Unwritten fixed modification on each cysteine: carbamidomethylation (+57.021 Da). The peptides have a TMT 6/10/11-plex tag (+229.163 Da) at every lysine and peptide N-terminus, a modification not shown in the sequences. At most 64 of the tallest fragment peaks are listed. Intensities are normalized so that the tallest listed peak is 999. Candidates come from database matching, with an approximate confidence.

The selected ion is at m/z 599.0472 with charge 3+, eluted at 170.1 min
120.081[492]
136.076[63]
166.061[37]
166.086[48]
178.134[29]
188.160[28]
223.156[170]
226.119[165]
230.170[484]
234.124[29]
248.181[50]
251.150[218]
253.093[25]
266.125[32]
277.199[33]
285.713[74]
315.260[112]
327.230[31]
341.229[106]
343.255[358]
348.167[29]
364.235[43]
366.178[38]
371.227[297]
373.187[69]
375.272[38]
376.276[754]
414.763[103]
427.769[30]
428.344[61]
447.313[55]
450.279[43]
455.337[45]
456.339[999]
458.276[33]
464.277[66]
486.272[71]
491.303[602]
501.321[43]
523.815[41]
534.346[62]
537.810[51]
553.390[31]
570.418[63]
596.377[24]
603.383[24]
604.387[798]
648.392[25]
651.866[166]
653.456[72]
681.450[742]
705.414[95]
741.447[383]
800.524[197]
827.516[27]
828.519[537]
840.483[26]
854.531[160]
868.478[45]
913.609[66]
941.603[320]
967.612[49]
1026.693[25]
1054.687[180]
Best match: LLPQFLLHLDK, 99%
PTMs: only the fixed ones; Formula: C81[13C]8H145N17[15N]2O19; Monoisotopic mass: 1794.1173 Da; Precursor error: +1.4 ppm; Intensity explained: 84%; Backbone bonds with an ion: 10 of 10; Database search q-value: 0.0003; Protein's organism: Homo sapiens; Neutral mass: 1794.120 Da
Identified fragments: y1+ 376.276 | y2+ 491.303 | y3+ 604.387 | y4+ 741.447 | y4++ 371.227 | y5+ 854.531 | y5++ 427.769 | y6+ 967.612 | b1+ 343.255 | b2+ 456.339 | b3+ 553.390 | b4+ 681.450 | b5+ 828.519 | b6+ 941.603 | b7+ 1054.687 | b8++ 596.377 | a1+ 315.260 | a2+ 428.344 | a4+ 653.456 | a5+ 800.524 | a6+ 913.609 | a7+ 1026.693 | internal LH-CO 223.156 | internal PQ 226.119 | internal LH 251.150 | internal LLH 364.235 | internal HLD 366.178 | internal PQF 373.187 | internal LPQF 486.272 | Imm-F 120.081 | whole tag 230.170

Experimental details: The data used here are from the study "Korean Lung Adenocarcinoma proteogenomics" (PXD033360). This sample is of Homo sapiens origin. Sample details: material: lung tissue; clinical group: never-smoker lung adenocarcinoma without EGFR or ALK alteration; extract: tryptic peptides, high-pH reversed-phase fraction, global proteome; fraction: 8. Proteins were cut into peptides with trypsin. The measurements used Q Exactive as the mass spectrometer and HCD for fragmentation.